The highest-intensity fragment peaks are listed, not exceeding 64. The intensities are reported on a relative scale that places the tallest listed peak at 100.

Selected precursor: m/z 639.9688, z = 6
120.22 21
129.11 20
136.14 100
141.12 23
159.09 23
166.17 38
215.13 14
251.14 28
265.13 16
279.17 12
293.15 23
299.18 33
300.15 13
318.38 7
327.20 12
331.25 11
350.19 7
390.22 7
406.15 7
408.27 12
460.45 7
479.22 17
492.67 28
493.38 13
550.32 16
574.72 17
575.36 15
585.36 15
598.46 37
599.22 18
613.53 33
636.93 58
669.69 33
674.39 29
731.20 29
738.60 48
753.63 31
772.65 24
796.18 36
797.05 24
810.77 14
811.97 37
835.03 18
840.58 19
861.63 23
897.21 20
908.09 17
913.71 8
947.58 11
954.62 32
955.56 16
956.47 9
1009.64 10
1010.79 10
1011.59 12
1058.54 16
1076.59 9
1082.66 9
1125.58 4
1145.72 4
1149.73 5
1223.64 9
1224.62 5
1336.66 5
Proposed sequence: ADYEIASKERDLFFELDAMDHLESFIAECDRR (probable)
Calculated mass: 3833.7665 Da
Intensity explained: 40%
Backbone bonds with an ion: 15 of 31
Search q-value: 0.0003
Source protein: Putative RNA-binding protein Luc7-like 1 (Luc7l, Q9CYI4)
Organism: Mus musculus
Residues the ladder does not order: A1-Y3, I5-A6, S7-R10, D11-E15, F25-D30
Peak assignments:
m/z 331.25: y2
m/z 166.17: y2^2+
m/z 1009.64: y8
m/z 613.53: y10^2+
m/z 669.69: y11^2+
m/z 738.60: y12^2+
m/z 796.18: y13^2+
m/z 861.63: y14^2+
m/z 897.21: y15^2+
m/z 954.62: y16^2+
m/z 674.39: y17^3+
m/z 1336.66: y22^2+
m/z 1058.54: y26^3+
m/z 350.19: b3
m/z 479.22: b4
m/z 913.71: b23^3+
m/z 1145.72: b10-H2O
m/z 159.09: a2
m/z 120.22: imm(F)
m/z 136.14: imm(Y)

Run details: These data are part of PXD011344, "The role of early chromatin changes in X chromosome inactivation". Sample species: Mus musculus. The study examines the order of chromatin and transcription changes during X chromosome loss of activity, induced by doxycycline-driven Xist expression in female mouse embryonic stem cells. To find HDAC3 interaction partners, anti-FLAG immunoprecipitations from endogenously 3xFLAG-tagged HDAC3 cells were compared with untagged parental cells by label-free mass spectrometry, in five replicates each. Experimental condition: strain: TX1072 female embryonic stem cell line or derived clone; material: embryonic stem cell nuclear extract; extract: anti-FLAG immunoprecipitation, on-bead digest. The sample was digested using trypsin. The mass spectrometer used was Orbitrap Fusion, with HCD as the fragmentation method. Fragment m/z values are accurate only to about 0.5.